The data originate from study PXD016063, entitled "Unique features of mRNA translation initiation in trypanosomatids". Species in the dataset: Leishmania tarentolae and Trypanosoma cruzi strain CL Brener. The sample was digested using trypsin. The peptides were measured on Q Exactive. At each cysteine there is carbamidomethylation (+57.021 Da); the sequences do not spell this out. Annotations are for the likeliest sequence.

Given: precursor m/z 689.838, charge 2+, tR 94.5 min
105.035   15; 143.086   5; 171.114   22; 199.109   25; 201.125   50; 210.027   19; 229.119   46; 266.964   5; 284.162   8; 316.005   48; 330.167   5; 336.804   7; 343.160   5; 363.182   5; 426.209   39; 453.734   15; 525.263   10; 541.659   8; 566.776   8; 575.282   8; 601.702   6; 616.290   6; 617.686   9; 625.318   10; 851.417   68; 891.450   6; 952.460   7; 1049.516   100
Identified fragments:
363.182: y3 +GMR
851.417: y7
426.209: y7++
952.460: y8 +T
1049.516: y9 +P
525.263: y9++
229.119: b2 +DL
330.167: b3 +T
625.318: b6 +PTP
566.776: y10-H2O++
201.125: a2
171.114: int TP-CO
199.109: int TP
Proposed peptide: DLTPTPEYVGMR - almost certain, 99%
Theoretical neutral mass: 1377.6599 Da
Observed mass: 1377.661 Da